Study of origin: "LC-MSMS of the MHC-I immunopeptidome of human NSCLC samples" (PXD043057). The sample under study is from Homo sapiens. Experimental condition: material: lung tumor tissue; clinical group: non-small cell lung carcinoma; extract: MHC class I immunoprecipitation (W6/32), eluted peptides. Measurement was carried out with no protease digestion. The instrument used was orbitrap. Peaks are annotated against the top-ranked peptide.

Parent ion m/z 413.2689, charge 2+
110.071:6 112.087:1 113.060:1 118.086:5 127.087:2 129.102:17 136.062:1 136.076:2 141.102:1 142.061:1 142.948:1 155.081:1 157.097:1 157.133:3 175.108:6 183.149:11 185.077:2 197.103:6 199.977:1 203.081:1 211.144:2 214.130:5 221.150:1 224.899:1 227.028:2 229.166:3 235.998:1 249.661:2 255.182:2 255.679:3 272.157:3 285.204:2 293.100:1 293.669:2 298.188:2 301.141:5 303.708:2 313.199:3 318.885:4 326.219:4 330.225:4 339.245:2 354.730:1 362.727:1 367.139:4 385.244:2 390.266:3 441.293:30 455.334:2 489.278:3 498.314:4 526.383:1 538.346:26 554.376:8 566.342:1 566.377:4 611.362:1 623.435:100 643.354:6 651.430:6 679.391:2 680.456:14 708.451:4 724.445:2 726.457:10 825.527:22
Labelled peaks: y_1 +V (118.086), y_2 +G (175.108), y_4 +PI (385.244), b_2 +GR (214.130), b_3 +V (313.199), b_4 +K (441.293), b_4^2+ (221.150), b_5 +P (538.346), b_6 +I (651.430), b_6^2+ (326.219), b_7 +G (708.451), b_7^2+ (354.730), y_2-H2O (157.097), b_2-NH3 (197.103), a_3 (285.204), a_6 (623.435), a_7 (680.456), precursor (825.527), imm. R-NH3 (112.087)
Interpretation: GRVKPIGV, 99%
Chemical formula: C37H68N12O9; Theoretical neutral mass: 824.5232 Da; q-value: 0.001; Protein: Nephrocystin-4 (NPHP4, O75161); Residues: 806-813; Stretches of unproven order: G1-R2